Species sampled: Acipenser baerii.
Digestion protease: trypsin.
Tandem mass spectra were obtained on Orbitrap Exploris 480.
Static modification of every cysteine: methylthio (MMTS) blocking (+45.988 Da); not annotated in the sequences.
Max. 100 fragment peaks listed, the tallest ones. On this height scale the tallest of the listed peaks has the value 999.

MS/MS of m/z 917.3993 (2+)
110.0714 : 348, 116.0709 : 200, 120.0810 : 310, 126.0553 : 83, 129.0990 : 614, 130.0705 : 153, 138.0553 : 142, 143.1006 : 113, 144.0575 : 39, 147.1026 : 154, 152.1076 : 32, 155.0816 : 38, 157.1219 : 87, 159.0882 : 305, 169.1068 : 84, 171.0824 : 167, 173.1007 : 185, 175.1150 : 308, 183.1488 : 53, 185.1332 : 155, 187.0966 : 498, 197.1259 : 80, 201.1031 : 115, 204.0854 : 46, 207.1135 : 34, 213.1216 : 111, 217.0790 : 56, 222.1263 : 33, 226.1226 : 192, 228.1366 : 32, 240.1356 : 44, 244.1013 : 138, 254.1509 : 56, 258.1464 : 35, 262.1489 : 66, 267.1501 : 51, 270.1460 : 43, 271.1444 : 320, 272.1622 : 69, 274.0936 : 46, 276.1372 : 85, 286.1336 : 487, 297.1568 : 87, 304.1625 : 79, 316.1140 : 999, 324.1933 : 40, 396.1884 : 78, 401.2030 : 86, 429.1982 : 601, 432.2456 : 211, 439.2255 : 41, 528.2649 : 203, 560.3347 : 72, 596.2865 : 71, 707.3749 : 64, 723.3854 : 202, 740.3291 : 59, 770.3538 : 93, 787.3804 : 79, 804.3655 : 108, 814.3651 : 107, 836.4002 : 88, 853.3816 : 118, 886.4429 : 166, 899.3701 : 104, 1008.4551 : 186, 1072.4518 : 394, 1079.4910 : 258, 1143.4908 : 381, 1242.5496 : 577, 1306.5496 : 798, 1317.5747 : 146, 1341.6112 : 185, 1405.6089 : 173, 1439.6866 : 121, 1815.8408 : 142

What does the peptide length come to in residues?
Residue count: 16.

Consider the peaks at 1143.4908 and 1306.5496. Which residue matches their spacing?
A difference of 163.0588 is observed; it matches tyrosine (Y), residue mass 163.0633.

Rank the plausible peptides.
DAELVYASCEM[Oxidation]KPSTK
Probability correct: 0.90

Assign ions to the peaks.
b3 (316.1140), y11 (1306.5496), b4 (429.1982), y11-64 (1242.5496), y9 (1072.4518), y10 (1143.4908), y10-64 (1079.4910), y4 (432.2456), b5 (528.2649), y9-64 (1008.4551), y12-64 (1341.6112), y12 (1405.6089), a4 (401.2030), y5 (560.3347), y6 (707.3749)

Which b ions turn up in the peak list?
b3, b4 and b5.

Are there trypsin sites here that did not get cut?
Count: 0.